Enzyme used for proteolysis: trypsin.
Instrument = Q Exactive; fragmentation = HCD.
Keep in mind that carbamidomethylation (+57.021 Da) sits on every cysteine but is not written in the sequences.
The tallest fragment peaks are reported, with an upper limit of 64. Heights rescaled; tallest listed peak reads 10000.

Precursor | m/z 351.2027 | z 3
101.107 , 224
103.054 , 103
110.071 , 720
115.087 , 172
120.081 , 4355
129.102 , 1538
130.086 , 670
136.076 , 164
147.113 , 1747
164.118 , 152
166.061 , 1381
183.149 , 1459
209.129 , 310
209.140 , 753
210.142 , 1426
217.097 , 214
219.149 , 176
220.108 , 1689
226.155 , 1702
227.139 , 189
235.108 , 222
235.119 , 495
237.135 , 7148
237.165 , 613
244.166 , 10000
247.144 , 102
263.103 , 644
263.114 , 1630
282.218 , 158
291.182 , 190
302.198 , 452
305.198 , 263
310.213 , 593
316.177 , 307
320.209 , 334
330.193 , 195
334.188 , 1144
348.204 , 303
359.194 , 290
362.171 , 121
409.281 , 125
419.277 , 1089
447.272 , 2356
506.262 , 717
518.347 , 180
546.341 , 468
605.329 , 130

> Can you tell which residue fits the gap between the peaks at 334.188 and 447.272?
The difference is 113.084, which corresponds to leucine or isoleucine (L/I), residue mass 113.084.

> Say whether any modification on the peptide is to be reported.
None.

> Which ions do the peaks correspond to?
* 101.11 = immonium K
* 110.07 = immonium H
* 120.08 = immonium F
* 129.10 = y1-H2O
* 130.09 = y1-NH3
* 147.11 = y1
* 209.14 = a2
* 219.15 = internal-VF-CO
* 226.16 = y2-H2O
* 227.14 = y2-NH3
* 235.11 = internal-FD-CO
* 235.12 = internal-HP
* 237.14 = b2
* 244.17 = y2
* 247.14 = internal-VF
* 263.10 = internal-FD
* 310.21 = internal-PIV
* 316.18 = b3-H2O
* 334.19 = b3
* 348.20 = internal-HPI
* 359.19 = y3
* 362.17 = internal-VFD
* 419.28 = a4
* 447.27 = b4
* 506.26 = y4
* 518.35 = a5
* 546.34 = b5
* 605.33 = y5

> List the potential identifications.
VHPIVFDPK
Match confidence: near certain, 99%

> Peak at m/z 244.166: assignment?
The m/z 244.166 peak is y2, meaning the last 2 residues (PK), charge 1+.

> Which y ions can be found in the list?
y1, y2, y3, y4 and y5.